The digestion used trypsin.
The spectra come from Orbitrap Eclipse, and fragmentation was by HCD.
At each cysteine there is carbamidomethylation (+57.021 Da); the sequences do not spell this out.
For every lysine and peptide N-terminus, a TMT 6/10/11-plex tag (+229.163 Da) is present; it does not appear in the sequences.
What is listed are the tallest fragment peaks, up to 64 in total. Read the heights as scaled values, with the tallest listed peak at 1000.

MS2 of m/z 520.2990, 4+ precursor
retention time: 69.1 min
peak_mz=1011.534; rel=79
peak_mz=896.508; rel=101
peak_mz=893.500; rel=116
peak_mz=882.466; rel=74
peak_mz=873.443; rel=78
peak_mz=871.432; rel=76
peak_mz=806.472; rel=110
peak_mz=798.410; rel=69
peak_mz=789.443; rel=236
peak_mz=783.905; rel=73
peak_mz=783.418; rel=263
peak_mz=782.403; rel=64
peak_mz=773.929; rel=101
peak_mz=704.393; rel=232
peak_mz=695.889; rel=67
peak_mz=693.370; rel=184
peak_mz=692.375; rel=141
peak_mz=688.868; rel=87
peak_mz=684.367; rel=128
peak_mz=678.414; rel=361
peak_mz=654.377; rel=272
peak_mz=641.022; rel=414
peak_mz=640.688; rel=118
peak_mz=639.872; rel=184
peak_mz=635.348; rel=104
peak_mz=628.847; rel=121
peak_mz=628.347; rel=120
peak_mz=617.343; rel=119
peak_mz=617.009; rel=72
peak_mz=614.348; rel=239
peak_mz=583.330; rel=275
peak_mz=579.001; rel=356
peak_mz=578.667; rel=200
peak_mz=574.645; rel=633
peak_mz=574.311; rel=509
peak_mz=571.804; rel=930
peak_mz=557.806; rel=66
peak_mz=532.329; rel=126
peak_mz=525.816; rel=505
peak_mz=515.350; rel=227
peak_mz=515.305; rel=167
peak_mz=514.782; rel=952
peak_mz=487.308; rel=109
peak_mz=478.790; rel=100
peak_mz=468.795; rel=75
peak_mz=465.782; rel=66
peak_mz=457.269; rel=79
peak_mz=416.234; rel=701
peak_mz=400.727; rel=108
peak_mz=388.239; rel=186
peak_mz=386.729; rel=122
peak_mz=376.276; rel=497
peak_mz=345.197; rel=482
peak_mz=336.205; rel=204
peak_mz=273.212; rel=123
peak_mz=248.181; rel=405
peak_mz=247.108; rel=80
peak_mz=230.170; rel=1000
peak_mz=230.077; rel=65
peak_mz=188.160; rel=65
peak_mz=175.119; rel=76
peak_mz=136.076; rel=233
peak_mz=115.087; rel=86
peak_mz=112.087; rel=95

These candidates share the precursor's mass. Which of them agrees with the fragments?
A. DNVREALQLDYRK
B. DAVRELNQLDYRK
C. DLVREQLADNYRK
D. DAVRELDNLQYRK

(D)
The matched b and y ions number 4 for A, 12 for B, 5 for C and 17 for D.

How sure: high
Marked peaks:
376.276	y1
468.795	y5++
525.816	y6++
583.330	y7++
639.872	y8++
704.393	y9++
578.667	y12+++
345.197	b1
416.234	b2
515.305	b3
336.205	b4++
400.727	b5++
457.269	b6++
514.782	b7++
571.804	b8++
628.347	b9++
692.375	b10++
515.350	y2-NH3
678.414	y3-NH3
806.472	y4-NH3
773.929	y10-NH3++
654.377	b4-NH3
783.418	b5-NH3
896.508	b6-NH3
1011.534	b7-NH3
388.239	a2
487.308	a3
230.077	int(DN)
112.087	immonium R-NH3
136.076	immonium Y
230.170	tag ion
579.001	y12+++ M+1
628.847	b9++ M+1